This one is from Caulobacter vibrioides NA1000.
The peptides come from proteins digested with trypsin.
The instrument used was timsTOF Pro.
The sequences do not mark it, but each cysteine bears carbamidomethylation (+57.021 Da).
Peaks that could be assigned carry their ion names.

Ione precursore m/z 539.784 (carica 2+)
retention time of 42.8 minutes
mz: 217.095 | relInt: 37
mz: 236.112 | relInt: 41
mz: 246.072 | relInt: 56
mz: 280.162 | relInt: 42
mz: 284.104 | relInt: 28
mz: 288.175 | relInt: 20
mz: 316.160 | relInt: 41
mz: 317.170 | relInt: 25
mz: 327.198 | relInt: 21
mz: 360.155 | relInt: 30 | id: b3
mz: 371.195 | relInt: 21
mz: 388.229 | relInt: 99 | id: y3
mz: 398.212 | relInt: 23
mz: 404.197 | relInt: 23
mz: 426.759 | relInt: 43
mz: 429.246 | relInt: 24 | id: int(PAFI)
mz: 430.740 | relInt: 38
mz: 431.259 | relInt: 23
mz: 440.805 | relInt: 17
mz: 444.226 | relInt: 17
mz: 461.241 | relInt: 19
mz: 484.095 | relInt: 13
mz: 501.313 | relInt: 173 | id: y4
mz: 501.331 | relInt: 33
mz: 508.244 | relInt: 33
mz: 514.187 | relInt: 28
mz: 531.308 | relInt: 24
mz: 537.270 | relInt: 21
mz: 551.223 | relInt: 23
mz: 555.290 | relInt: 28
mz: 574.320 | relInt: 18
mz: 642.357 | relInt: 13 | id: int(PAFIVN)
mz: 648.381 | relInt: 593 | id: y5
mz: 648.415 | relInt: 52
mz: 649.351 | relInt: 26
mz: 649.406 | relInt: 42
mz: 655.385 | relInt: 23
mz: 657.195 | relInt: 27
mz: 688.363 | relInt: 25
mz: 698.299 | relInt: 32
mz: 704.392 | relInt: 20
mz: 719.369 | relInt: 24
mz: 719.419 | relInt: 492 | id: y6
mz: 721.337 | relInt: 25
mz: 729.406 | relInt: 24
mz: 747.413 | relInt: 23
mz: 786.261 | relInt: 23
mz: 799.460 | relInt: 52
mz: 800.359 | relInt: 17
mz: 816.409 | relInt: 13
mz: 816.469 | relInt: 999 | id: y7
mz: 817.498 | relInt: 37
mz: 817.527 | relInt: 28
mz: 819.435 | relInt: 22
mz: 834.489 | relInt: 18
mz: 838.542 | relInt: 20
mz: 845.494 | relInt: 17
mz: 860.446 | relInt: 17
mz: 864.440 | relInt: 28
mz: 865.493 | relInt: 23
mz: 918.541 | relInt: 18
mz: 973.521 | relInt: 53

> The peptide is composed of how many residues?
Peptide length = 9 residues.

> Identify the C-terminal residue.
R (arginine).

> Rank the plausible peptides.
DFPAFIVNR - secure, 99%

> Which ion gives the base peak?
The ion y7 gives the peak at m/z 816.469; it corresponds to the last 7 residues (PAFIVNR), charge 1+.

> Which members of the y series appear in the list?
y3, y4, y5, y6 and y7.